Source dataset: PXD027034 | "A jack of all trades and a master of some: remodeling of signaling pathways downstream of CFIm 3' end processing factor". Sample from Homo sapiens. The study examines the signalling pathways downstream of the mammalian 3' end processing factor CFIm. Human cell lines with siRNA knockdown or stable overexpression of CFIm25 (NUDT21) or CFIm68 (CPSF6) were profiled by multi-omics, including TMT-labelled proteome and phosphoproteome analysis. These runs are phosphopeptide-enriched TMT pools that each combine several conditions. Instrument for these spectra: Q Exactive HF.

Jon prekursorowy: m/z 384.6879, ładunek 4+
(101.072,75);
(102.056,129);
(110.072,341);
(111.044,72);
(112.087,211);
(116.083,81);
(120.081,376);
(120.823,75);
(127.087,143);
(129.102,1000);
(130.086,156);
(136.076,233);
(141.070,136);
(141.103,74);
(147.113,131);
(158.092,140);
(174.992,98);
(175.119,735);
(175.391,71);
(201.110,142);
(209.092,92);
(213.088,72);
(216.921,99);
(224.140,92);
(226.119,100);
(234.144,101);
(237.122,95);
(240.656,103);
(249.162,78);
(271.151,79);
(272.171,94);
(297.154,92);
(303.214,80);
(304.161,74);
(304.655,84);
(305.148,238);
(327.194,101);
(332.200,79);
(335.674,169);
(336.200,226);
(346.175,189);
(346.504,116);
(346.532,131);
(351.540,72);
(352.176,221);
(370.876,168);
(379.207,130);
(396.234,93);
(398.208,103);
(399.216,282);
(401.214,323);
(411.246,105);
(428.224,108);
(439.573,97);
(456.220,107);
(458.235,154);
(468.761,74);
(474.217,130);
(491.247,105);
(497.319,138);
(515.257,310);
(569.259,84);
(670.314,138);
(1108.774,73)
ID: T(ph)RRAKPAC(cam)NPER (prob. 0.99)
Error: +2.4 ppm; Share of listed intensity explained: 22%; Precursor neutral mass: 1534.722 Da; Residues the ladder does not order: T1-C8
Matched peaks:
ion	m/z
immonium E	102.056
immonium R-NH3	112.087
y1-NH3	158.092
y1	175.119
y3^2	201.110
b4-H3PO4^2	234.144
y2	304.161
y3	401.214
y4	515.257